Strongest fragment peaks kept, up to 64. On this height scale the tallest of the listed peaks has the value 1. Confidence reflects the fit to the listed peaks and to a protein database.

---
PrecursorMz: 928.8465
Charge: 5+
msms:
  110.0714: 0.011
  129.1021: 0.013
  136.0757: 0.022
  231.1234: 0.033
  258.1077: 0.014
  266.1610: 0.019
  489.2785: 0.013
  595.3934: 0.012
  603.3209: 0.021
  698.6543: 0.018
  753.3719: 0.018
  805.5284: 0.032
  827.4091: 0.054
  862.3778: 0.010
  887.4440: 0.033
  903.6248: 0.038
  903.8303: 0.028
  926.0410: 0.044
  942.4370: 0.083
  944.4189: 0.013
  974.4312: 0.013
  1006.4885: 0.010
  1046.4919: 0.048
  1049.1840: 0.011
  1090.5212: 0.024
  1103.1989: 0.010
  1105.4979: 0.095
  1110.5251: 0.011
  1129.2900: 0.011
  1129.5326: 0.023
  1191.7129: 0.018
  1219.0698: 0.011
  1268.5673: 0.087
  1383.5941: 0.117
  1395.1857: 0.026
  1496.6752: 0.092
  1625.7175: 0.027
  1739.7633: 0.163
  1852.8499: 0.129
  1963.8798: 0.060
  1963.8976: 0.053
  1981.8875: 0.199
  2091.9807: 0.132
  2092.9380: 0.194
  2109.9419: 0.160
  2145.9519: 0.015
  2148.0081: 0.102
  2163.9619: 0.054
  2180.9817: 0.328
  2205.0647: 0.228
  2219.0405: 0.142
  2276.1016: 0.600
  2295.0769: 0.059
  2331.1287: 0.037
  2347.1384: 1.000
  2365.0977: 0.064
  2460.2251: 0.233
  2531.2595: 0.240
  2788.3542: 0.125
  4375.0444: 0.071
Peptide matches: {"KHEAFESDLAAHQDRVEQIAAIAQELNELDYYDSHNVNTR": "almost certain"}
PTMs: none
Theoretical neutral mass: 4639.1964 Da
Intensity explained: 81%
Backbone bonds with an ion: 19 of 39
Organism: Mus musculus
Precursor neutral mass: 4639.196 Da
Assignments: 2347.1384 is b21 | 2276.1016 is b20 | 2180.9817 is y18 | 2531.2595 is b23 | 2460.2251 is b22 | 2205.0647 is b19 | 1981.8875 is y16 | 1739.7633 is y14 | 2109.9419 is y17 | 2091.9807 is b18 | 1852.8499 is y15 | 2788.3542 is b25 | 1383.5941 is y11 | 1105.4979 is y9 | 1496.6752 is y12 | 1268.5673 is y10 | 942.4370 is y8 | 4375.0444 is y38 | 2365.0977 is y20 | 1963.8798 is y16-H2O | 2163.9619 is y18-NH3 | 827.4091 is y7 | 1046.4919 is b18^2 | 1625.7175 is y13 | 136.0757 is immonium Y | 603.3209 is y5 | 266.1610 is b2 | 258.1077 is int(EQ) | 489.2785 is y4 | 1110.5251 is b10-H2O | 110.0714 is immonium H

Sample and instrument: The sample comes from Mus musculus. Experimental condition: material: CD4+ effector T cells; extract: Strep-Tactin affinity purification of PD-1 complexes. Proteolysis was carried out with trypsin. Instrument for these spectra: Orbitrap Fusion Lumos. Multiply charged fragments may be listed at their singly charged m/z, since the data were charge-deconvoluted.